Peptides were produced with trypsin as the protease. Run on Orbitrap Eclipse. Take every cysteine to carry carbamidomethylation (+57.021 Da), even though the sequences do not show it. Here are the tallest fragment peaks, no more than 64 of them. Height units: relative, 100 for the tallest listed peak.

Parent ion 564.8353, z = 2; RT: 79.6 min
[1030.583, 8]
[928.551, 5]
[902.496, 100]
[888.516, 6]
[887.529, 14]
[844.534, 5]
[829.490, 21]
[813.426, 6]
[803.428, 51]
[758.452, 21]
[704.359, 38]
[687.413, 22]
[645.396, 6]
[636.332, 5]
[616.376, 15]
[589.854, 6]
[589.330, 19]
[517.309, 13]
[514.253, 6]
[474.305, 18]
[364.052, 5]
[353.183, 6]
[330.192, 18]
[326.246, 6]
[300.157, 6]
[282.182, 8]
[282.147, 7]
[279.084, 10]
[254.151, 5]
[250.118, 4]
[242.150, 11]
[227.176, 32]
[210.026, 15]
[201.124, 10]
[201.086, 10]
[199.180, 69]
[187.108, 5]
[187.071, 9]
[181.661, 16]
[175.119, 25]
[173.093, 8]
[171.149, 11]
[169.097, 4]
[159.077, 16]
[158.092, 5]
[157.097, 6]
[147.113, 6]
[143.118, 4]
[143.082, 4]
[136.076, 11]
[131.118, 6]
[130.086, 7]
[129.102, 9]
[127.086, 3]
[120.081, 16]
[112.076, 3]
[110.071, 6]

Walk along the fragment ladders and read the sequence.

Precursor at m/z 564.8353 and 2+, hence neutral mass 1127.656 Da.

y series, C-terminal residue first, counted from water plus a proton (19.018):
y1 175.119: +156.101 = R
y? 474.305: +299.186 = a stretch of undetermined residues
y? 589.330: +115.025 = D
y? 704.359: +115.029 = D
y? 803.428: +99.069 = V
y? 902.496: +99.068 = V
Step from the last y ion to MH+: 226.17 = a mass that would fit L/I + L/I

In the b series, reading runs from the N-terminus and begins at a proton (1.007):
b2 227.176: +226.169 = a mass that would fit L/I + L/I
b3 326.246: +99.070 = V

That gives [226.169]VVDD[299.186]R; these steps do not settle the rest.

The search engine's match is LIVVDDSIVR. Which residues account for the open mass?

Gap 226.169 -> LI (226.168)
Gap 299.186 -> SIV (299.185)
Its calculated mass is 1127.655 Da, and the precursor gives 1127.656.

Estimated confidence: near certain, 99%
Peak annotations: 175.12: y1, 474.31: y4, 589.33: y5, 704.36: y6, 803.43: y7, 902.50: y8, 227.18: b2, 326.25: b3, 158.09: y1-NH3, 199.18: a2, 201.12: internal SI